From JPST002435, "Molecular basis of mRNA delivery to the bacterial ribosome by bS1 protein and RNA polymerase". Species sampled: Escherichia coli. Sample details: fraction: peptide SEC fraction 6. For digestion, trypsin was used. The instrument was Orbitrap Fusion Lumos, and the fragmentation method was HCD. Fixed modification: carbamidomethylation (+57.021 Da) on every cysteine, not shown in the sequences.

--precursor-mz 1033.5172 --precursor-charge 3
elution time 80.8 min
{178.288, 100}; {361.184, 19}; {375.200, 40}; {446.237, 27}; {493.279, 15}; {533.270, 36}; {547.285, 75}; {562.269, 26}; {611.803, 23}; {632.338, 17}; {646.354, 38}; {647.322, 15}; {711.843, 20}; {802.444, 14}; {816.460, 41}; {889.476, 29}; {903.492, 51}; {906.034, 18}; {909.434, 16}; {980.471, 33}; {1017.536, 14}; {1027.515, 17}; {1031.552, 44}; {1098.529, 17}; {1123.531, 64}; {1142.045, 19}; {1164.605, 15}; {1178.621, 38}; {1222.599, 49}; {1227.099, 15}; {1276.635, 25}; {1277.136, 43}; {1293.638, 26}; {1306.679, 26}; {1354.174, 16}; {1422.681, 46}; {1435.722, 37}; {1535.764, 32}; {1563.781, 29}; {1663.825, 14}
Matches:
* HEIISEAEAE(+14.02)VAEIQEQFQSGLVTAGE(+14.02)R [highly likely, 85%]
* none of these [less likely, 15%]
Protein: DNA-directed RNA polymerase subunit beta' (rpoC, P0A8T8)
Protein positions: 651-678
Neutral mass: 3097.530 Da
Fragment assignments: {"y3": 375.200, "y4": 446.237, "b4": 493.279, "y5": 547.285, "b10++": 562.269, "b11++": 611.803, "y6": 646.354, "b12++": 647.322, "b13++": 711.843, "y8": 816.460, "y9": 903.492, "b8": 909.434, "b9": 980.471, "precursor-H2O+++": 1027.515, "y10": 1031.552, "b19++": 1098.529, "b10": 1123.531, "b20++": 1142.045, "y11": 1178.621, "b11": 1222.599, "b22++": 1227.099, "b23++": 1276.635, "b23++ isotope": 1277.136, "b12": 1293.638, "y12": 1306.679, "b25-NH3++": 1354.174, "b13": 1422.681, "y13": 1435.722, "b14": 1535.764, "y14": 1563.781, "b15": 1663.825}